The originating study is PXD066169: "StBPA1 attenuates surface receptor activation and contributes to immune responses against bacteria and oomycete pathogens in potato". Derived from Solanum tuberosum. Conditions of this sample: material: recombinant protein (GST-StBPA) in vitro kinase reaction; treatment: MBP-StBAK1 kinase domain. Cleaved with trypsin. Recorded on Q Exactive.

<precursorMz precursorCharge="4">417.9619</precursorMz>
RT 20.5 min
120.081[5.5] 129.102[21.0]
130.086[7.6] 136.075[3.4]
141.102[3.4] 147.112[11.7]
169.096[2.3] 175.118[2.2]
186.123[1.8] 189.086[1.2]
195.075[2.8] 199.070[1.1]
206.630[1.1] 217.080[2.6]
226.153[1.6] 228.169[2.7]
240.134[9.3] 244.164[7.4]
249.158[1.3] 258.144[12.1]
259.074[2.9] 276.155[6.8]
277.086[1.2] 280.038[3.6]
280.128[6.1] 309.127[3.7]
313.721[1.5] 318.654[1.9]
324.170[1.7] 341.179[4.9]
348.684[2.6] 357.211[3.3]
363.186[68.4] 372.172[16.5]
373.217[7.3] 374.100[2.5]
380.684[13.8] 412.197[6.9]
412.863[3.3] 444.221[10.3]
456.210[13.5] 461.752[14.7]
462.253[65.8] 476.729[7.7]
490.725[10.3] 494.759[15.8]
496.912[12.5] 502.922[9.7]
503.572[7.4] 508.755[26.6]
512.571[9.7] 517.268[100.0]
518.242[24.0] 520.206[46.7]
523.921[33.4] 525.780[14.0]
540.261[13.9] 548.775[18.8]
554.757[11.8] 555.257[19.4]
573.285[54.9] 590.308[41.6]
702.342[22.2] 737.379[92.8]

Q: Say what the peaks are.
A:
147.112	y1
276.155	y2
363.186	y3
462.253	y4
590.308	y5
737.379	y6
461.752	y7^2
525.780	y8^2
523.921	y12^3
228.169	b2
357.211	b3
540.261	b8^2
129.102	y1-H2O
130.086	y1-NH3
258.144	y2-H2O
573.285	y5-NH3
517.268	y8-NH3^2
189.086	int(SE-CO)
199.070	int(SE-H2O)
217.080	int(SE)
259.074	int(EM[+15.9949]-H2O)
277.086	int(EM[+15.9949])
520.206	int(KEM[+15.9949]D)
120.081	F immonium

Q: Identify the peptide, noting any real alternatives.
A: {"VKEM[+15.9949]DQK[+57.0215]FQVSEK": "90%"}

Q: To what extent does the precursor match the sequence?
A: m/z (calc) = 417.9620; error = -0.2 ppm.

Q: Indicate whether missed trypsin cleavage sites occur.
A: n = 1; after K2.